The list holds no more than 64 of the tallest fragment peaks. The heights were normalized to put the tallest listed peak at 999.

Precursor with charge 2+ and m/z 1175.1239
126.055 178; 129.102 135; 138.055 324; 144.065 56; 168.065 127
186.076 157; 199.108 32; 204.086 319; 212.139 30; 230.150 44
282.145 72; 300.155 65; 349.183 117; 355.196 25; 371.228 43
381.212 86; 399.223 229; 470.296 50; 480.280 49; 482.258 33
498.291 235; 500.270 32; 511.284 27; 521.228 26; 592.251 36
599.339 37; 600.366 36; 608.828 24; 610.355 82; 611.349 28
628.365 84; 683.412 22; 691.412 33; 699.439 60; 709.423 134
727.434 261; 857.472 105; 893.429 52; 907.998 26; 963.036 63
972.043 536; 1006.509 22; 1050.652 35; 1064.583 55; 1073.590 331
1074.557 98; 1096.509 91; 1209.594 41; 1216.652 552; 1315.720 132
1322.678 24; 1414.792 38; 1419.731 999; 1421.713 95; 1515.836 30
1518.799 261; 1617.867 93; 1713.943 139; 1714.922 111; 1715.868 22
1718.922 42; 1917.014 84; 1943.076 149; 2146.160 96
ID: KTPTTVVPLISTIAGDSSR with O-linked sugar of composition HexNAc2 (+406.159 Da) (unlocalised)
How sure: 90%
Other candidates: -
Assigned peaks:
- y3, 349.183
- y5, 521.228
- y9, 893.429
- y10, 1006.509
- y12, 1216.652
- y12++, 608.828
- y13, 1315.720
- y14, 1414.792
- y15, 1515.836
- y17, 1713.943
- y17++, 857.472
- y18++, 907.998
- b2, 230.150
- b6, 628.365
- b7, 727.434
- b10, 1050.652
- b2-H2O, 212.139
- b5-H2O, 511.284
- b6-H2O, 610.355
- b7-H2O, 709.423
- a7, 699.439
- oxonium HexNAc fragment, 138.055
- oxonium HexNAc fragment, 144.065
- oxonium HexNAc-2H2O, 168.065
- oxonium HexNAc-H2O, 186.076
- oxonium HexNAc, 204.086
- Y0++, 972.043
- Y1++, 1073.590
- Y0, 1943.076
- Y1, 2146.160
- int. TP, 199.108
- int. TPT-H2O, 282.145
- int. TPT, 300.155
- int. PTTV, 399.223
- int. PTTVV, 498.291

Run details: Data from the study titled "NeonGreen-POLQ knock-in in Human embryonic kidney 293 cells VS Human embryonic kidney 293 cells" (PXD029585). The sample was prepared from Homo sapiens. Recorded for this sample: strain: HEK-293T; material: nuclear extract; extract: mNeonGreen-Trap immunoprecipitation. The protein sample was treated with trypsin for digestion. MS2 spectra: HCD, acquired on Orbitrap Exploris 480.